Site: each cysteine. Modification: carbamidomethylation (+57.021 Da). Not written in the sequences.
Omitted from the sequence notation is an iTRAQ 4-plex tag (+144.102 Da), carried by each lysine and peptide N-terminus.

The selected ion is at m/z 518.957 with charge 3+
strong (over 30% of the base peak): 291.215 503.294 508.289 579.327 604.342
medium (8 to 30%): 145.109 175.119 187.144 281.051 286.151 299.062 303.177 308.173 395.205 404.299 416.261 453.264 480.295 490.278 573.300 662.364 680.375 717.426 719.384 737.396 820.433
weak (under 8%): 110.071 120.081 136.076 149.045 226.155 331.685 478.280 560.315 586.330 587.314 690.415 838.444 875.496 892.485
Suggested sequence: YSLATGTITSLQR
Estimated probability: 99%
Formula: C65[13C]3H115N18[15N]O22 | Monoisotopic mass: 1553.8535 Da | Intensity explained: 75% | Bond coverage: 12 of 12 | Organism: Mus musculus | Precursor neutral mass: 1553.849 Da
Peak identities: y1 175.119, y2 303.177, y3 416.261, y4 503.294, y5 604.342, y6 717.426, y8 875.496, b1 308.173, b2 395.205, b3 508.289, b4 579.327, b5 680.375, b6 737.396, b7 838.444, y2-NH3 286.151, y5-H2O 586.330, y5-NH3 587.314, b3-H2O 490.278, b5-H2O 662.364, b6-H2O 719.384, b7-H2O 820.433, a3 480.295, imm(Y) 136.076, whole tag 145.109

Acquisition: The biological material was derived from Mus musculus. Sample details: material: sperm; itraq mix: Cmtm4 knockout and wild type. Proteins were digested with trypsin. Spectra from Q Exactive.